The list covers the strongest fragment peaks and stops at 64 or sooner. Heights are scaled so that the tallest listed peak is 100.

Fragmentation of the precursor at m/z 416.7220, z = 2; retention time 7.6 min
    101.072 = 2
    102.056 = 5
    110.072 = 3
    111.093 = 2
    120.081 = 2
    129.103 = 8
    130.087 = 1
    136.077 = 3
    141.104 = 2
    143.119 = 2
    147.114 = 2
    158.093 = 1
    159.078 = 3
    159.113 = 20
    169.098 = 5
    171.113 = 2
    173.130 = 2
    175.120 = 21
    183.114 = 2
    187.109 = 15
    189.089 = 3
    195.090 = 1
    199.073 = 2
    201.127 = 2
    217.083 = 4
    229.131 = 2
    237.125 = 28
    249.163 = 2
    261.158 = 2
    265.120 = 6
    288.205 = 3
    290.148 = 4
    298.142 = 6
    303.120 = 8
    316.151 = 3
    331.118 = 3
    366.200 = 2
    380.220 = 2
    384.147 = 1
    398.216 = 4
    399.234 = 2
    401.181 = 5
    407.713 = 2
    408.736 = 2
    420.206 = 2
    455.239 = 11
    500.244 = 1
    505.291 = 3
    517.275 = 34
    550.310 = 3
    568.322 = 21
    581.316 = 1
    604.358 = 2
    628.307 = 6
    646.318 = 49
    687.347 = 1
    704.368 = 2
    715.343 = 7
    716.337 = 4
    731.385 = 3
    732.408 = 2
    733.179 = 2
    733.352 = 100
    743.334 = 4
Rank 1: TYIGHGGK [0.99]
Mods: none
Calculated mass: 831.4239 Da
Precursor error: +6.7 ppm
Matched intensity: 24%
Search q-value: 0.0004
Measured neutral mass: 831.429 Da
Explained peaks:
    101.072 = 2 = ?
    102.056 = 5 = ?
    110.072 = 3 = Imm-H
    111.093 = 2 = ?
    120.081 = 2 = ?
    129.103 = 8 = y1-18
    130.087 = 1 = y1-17
    136.077 = 3 = Imm-Y
    141.104 = 2 = ?
    143.119 = 2 = ?
    147.114 = 2 = y1
    158.093 = 1 = ?
    159.078 = 3 = ?
    159.113 = 20 = ?
    169.098 = 5 = ?
    171.113 = 2 = ?
    173.130 = 2 = ?
    175.120 = 21 = ?
    183.114 = 2 = ?
    187.109 = 15 = y2-17
    189.089 = 3 = ?
    195.090 = 1 = ?
    199.073 = 2 = ?
    201.127 = 2 = ?
    217.083 = 4 = ?
    229.131 = 2 = ?
    237.125 = 28 = a2
    249.163 = 2 = ?
    261.158 = 2 = y3
    265.120 = 6 = b2
    288.205 = 3 = ?
    290.148 = 4 = ?
    298.142 = 6 = ?
    303.120 = 8 = ?
    316.151 = 3 = ?
    331.118 = 3 = ?
    366.200 = 2 = y7(2+)
    380.220 = 2 = ?
    384.147 = 1 = ?
    398.216 = 4 = y4
    399.234 = 2 = ?
    401.181 = 5 = ?
    407.713 = 2 = precursor-18(2+)
    408.736 = 2 = ?
    420.206 = 2 = ?
    455.239 = 11 = y5
    500.244 = 1 = ?
    505.291 = 3 = ?
    517.275 = 34 = ?
    550.310 = 3 = ?
    568.322 = 21 = y6
    581.316 = 1 = ?
    604.358 = 2 = ?
    628.307 = 6 = ?
    646.318 = 49 = ?
    687.347 = 1 = ?
    704.368 = 2 = ?
    715.343 = 7 = ?
    716.337 = 4 = ?
    731.385 = 3 = y7
    732.408 = 2 = ?
    733.179 = 2 = ?
    733.352 = 100 = ?
    743.334 = 4 = ?
Probable co-eluting peptide: VSEVQDR (2+, m/z 416.71): 175.120 [y1], 290.148 [y2], 316.151 [b3], 517.275 [y4], 646.318 [y5], 733.352 [y6]

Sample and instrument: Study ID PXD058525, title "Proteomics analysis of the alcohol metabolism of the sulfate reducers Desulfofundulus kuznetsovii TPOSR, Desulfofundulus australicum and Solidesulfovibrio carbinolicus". Sample details: material: cells; genotype: wild type; treatment: electron donor: methanol; dose: 20 mM; medium: sulfate basal medium with cobalt and vitamin B12; time: mid-exponential phase. Digestion: trypsin. Instrument used: Orbitrap Exploris 480. Fragmentation used: HCD.